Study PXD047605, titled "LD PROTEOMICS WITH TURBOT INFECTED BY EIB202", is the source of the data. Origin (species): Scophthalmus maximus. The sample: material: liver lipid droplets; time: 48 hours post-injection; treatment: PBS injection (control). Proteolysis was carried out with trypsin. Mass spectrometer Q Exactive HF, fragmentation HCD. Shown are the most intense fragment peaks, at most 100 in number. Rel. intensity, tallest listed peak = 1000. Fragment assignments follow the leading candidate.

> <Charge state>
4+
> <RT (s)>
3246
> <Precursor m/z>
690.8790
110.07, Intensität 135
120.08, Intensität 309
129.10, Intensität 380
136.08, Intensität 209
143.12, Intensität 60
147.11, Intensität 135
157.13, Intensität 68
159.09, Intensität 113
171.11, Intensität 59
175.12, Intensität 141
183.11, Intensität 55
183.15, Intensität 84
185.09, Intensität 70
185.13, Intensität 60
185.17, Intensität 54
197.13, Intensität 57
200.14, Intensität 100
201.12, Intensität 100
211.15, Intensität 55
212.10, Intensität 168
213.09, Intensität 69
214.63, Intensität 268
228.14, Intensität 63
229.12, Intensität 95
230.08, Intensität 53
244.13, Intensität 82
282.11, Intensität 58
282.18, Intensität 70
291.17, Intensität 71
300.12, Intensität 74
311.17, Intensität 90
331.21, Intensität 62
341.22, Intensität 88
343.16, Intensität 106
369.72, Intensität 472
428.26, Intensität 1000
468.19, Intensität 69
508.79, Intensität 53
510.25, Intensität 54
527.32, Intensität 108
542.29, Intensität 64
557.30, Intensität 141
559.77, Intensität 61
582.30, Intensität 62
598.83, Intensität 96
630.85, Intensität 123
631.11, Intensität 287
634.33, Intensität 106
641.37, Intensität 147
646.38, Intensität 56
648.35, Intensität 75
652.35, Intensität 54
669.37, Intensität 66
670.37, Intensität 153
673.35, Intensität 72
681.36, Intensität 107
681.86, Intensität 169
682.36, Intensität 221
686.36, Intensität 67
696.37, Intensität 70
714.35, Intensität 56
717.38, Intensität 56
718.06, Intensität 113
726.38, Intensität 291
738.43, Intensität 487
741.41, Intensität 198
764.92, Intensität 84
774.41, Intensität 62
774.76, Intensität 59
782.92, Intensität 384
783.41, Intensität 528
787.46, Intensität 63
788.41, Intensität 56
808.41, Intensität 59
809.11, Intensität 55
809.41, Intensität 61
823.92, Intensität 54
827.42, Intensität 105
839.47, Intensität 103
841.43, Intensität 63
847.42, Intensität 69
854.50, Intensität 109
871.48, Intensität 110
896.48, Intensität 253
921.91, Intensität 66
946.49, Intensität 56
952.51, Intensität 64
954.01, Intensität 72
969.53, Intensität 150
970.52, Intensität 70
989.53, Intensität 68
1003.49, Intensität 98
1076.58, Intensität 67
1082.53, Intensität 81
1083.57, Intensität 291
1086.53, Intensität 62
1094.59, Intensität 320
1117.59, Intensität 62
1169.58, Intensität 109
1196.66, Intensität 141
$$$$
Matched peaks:
y1	175.12
y3	331.21
y4	428.26
y4²⁺	214.63
y5	527.32
y6	641.37
y7	738.43
y7²⁺	369.72
y8	839.47
y11	1094.59
y13²⁺	669.37
y14²⁺	726.38
y15²⁺	782.92
y17²⁺	896.48
y18²⁺	954.01
b2	200.14
b5	557.30
b6	670.37
b7	741.41
b8	854.50
b9	969.53
b10	1083.57
b10²⁺	542.29
b11	1196.66
b11²⁺	598.83
b21²⁺	1117.59
y11-H2O	1076.58
y14-H2O²⁺	717.38
y15-NH3²⁺	774.41
b2-NH3	183.11
b3-H2O	311.17
b9-NH3	952.51
internal LA-CO	157.13
internal LA	185.13
internal VP	197.13
internal EV-CO	201.12
internal PN	212.10
internal NI	228.14
internal EV	229.12
internal DN	230.08
internal NIL	341.22
internal LDN	343.16
Likeliest peptide: AKEEVLALDNILNDKPASTPNVPGVR - 99%
Mass error: +1.9 ppm | Share of listed intensity explained: 54% | Backbone bonds with an ion: 18 of 25